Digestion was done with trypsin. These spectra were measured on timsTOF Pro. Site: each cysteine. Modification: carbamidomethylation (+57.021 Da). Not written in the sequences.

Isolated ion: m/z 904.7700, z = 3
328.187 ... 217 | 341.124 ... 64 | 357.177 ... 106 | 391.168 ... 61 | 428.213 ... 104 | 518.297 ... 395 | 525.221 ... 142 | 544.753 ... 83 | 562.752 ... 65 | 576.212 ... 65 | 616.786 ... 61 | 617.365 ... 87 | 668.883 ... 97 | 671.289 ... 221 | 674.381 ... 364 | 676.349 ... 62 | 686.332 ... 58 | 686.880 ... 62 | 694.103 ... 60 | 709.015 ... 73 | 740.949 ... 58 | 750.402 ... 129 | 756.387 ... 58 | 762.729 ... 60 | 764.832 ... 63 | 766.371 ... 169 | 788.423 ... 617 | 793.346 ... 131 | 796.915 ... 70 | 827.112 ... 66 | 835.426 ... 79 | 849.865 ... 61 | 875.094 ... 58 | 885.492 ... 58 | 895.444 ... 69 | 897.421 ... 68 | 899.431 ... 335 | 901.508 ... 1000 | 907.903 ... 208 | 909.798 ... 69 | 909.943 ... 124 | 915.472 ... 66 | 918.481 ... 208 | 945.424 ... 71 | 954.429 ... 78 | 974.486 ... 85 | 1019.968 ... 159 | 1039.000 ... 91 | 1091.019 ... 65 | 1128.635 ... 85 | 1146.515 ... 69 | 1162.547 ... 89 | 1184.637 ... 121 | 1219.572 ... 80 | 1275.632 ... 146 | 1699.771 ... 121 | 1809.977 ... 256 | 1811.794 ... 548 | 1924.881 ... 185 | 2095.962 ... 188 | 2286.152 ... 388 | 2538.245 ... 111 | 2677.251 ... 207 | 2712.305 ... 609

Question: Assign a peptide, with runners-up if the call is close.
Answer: AHGCVLQMGGSDQWGNILNGVELTR
Certainty: secure, 99%

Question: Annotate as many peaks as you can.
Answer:
y4 518.297
b5 525.221
y5 617.365
b13^2 671.289
y6 674.381
y13^2 750.402
b7 766.371
y7 788.423
b16^2 849.865
b8 897.421
y17-H2O^2 899.431
y8 901.508
b9 954.429
b19^2 1019.968
y10 1128.635
b22^2 1162.547
b17 1811.794
b18 1924.881
b20 2095.962
prec 2712.305

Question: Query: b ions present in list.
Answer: b5, b7, b8, b9, b13, b16, b17, b18, b19, b20 and b22.

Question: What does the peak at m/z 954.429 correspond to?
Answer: The annotation at m/z 954.429 is b9, which stands for the first 9 residues (AHGCVLQMG), charge 1+.

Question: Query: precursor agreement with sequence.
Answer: From the calculated m/z, 904.7709, an error of -1.0 ppm follows.

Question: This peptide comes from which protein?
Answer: Tyrosine--tRNA ligase (tyrS, B8GWL9), residues 193 to 217.